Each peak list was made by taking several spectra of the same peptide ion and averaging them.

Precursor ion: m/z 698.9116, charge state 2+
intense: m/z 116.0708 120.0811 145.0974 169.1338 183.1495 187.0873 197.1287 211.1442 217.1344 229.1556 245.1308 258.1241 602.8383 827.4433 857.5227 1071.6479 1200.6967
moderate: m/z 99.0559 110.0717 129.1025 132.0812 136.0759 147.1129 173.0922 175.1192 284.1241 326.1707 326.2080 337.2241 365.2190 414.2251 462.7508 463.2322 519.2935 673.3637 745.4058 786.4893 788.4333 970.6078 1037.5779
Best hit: PVETLANLIGLTR [99%]
Molecular formula: C62H109N17O19
Intensity explained: 26%
Bonds covered: 6 of 12
Source protein: Nicotinate-nucleotide adenylyltransferase (nadD, P0A752)
Protein's organism: Escherichia coli
Peak labels: 175.1192 -> y1; 786.4893 -> y7; 857.5227 -> y8; 970.6078 -> y9; 1071.6479 -> y10; 1200.6967 -> y11; 197.1287 -> b2; 326.1707 -> b3; 169.1338 -> a2

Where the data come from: The sample material stems from Escherichia coli. Fragmentation used: HCD.